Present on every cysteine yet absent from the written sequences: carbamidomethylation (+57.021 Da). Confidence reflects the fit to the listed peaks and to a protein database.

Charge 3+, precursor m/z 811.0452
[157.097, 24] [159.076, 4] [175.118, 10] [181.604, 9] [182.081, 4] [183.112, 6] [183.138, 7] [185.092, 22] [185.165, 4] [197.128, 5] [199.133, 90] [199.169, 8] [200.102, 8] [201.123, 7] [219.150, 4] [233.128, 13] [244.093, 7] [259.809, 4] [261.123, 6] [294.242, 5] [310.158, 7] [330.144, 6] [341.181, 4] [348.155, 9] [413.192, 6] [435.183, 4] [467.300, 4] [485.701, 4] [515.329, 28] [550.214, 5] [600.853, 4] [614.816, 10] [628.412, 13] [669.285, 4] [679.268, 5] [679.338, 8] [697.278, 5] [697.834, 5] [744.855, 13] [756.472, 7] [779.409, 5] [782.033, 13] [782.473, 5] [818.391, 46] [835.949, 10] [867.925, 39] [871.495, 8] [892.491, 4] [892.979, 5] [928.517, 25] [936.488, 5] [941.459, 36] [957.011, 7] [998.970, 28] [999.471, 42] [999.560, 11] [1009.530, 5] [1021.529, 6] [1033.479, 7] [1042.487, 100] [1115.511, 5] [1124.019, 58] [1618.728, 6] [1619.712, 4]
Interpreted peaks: 157.097 [a2], 175.118 [y1], 183.112 [int(LS-H2O)], 185.092 [b2], 201.123 [int(LS)], 233.128 [int(PY-CO)], 261.123 [int(PY)], 330.144 [b3-H2O], 348.155 [b3], 435.183 [b4], 550.214 [b5], 614.816 [y10++], 669.285 [a6], 679.268 [b6-H2O], 679.338 [y11++], 697.278 [b6], 744.855 [y12++], 782.033 [y19+++], 818.391 [y13++], 867.925 [y14++], 941.459 [y15++], 998.970 [y16++], 999.471 [y16++ iso1], 1033.479 [y17-H2O++], 1042.487 [y17++], 1115.511 [y18-NH3++], 1124.019 [y18++]
Sequence: SPYSDFVFMEAMFRQGYLSR, probability 0.99
Mods: none
Chemical formula: C111H159N27O31S2
Calculated monoisotopic mass: 2430.1137 Da
Error: +0.0 ppm
Share of listed intensity explained: 61%
Bond coverage: 11 of 19
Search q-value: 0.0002
From protein: NADH dehydrogenase [ubiquinone] 1 alpha subcomplex subunit 10, mitochondrial (ND-42, P91929)
Position in protein: 190-209
Stretches of unproven order: A11-S19
Probable second peptide in the scan: VLKSTVTGVEMFHQILEEAQAGDQLGALVR [z=4] - 515.329 [y5], 628.412 [y6], 756.472 [y7], 871.495 [y8], 928.517 [y9], 999.560 [y10]

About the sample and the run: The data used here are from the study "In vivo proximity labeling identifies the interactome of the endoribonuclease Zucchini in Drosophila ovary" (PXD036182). The origin of the sample is Drosophila melanogaster. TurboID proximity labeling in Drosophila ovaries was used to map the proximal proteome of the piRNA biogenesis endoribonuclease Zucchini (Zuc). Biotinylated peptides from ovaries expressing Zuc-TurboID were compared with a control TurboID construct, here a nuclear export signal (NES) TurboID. Conditions of this sample: material: ovary; extract: streptavidin-enriched biotinylated peptides. Protein cleavage by trypsin. Fragment spectra were generated by HCD and measured on Orbitrap Eclipse.